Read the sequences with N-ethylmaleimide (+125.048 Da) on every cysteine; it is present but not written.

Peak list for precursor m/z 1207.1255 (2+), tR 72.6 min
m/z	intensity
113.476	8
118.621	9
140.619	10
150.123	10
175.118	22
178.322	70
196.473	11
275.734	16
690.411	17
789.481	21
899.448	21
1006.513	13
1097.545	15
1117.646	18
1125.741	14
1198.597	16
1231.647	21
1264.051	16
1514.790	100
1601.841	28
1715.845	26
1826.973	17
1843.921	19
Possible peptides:
1) ALAQSVQNSPWNAQEVTTTLVR | fairly high
Modifications: none | Monoisotopic mass: 2412.2397 Da | Precursor mass error: -1.4 ppm | Bonds covered: 8 of 21 | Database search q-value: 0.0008 | Stretches of unproven order: A1-V6, P10-W11, N12-E15, T17-V21
Interpreted peaks:
y1 175.118
y6 690.411
y7 789.481
b9 899.448
y18-H2O^2 1006.513
p-NH3^2 1198.597
y11 1231.647
y13 1514.790
y14 1601.841
y15 1715.845
y16 1843.921

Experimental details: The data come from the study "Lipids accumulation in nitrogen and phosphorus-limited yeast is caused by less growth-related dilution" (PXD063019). The study covers Yarrowia lipolytica and Rhodotorula toruloides. Sample details: strain: IFO0880; material: cells; method: label-free data-dependent acquisition, Orbitrap Fusion Lumos. Proteolysis was carried out with trypsin. Acquired with HCD fragmentation.